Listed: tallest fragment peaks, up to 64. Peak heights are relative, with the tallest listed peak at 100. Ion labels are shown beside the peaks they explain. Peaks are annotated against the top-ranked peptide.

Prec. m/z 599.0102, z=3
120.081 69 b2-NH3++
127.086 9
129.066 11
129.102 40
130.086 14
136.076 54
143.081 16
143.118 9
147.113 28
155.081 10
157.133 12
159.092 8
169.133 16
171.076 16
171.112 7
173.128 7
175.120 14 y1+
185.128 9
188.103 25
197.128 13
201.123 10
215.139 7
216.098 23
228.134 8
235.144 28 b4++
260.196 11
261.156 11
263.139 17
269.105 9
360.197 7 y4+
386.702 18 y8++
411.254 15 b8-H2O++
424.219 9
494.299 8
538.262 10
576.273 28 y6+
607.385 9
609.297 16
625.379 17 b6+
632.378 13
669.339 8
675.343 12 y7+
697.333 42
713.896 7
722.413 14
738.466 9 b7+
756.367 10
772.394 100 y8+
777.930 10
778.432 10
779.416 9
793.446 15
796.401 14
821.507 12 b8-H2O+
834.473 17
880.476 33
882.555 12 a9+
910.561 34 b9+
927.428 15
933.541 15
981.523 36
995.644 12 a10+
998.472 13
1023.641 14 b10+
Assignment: VRVNGVLTALPVSEAGGR [confident, 99%]
Molecular formula: C77H135N25O24; Mass error: -1.3 ppm; Share of listed intensity explained: 35%; Bond coverage: 9 of 17; Stretches of unproven order: V1-N4, G5-V6, T8-A9, S13-E14, A15-G17

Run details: The proteins were cleaved with trypsin. Spectra were recorded on Q Exactive HF using HCD fragmentation.